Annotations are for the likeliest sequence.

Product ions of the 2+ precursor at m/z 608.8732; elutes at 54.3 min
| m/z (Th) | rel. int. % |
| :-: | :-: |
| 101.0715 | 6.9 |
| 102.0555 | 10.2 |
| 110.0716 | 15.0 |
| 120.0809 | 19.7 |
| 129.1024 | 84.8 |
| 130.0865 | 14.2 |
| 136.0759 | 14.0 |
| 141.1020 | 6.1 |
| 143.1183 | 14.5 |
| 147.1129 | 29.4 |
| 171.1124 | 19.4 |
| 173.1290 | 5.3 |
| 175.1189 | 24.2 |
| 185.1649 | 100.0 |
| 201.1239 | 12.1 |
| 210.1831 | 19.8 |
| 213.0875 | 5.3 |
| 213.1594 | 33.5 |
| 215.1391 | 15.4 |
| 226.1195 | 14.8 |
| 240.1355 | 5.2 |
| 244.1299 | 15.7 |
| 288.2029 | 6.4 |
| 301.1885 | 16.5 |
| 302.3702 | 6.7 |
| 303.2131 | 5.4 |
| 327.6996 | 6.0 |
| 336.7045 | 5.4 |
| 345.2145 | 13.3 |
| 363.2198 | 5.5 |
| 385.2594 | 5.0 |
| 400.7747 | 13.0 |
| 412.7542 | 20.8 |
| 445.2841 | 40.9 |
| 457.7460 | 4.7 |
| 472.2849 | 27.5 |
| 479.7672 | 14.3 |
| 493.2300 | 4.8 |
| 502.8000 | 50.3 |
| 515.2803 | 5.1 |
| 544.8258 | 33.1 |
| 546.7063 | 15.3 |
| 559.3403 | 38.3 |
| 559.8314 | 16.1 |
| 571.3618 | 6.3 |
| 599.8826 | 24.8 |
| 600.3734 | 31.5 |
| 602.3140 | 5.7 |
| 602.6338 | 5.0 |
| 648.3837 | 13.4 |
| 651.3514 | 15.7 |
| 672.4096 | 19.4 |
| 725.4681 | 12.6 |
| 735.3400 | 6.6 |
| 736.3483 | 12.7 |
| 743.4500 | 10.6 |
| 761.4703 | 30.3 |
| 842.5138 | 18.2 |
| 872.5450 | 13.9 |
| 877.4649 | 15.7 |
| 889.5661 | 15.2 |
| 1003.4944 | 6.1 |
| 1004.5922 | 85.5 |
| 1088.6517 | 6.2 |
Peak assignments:
y1 +K 147.1129
y3 +PT 345.2145
y5 +RF 648.3837
y6 +L 761.4703
y7 +K 889.5661
y7++ 445.2841
y8 +D 1004.5922
y8++ 502.8000
y9++ +I 559.3403
b2 +VI 213.1594
b6 725.4681
b7 +F 872.5450
y1-H2O 129.1024
y1-NH3 130.0865
y6-H2O 743.4500
a2 185.1649
internal-DK 244.1299
imm(F) 120.0809
Proposed peptides:
  VIDKLRFPTK [99%]
Elemental formula: C57H97N15O14 | Explained intensity: 52% | Bond coverage: 8 of 9 | Organism: Homo sapiens | Residues whose order the peaks leave open: P8-T9

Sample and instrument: Sample organism: Homo sapiens. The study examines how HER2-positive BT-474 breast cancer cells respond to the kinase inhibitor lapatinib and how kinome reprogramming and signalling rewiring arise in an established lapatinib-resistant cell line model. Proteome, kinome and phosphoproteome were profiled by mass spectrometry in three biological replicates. Sample details: material: cultured breast cancer cells. Digestion enzyme: trypsin. How were the ions fragmented? By HCD.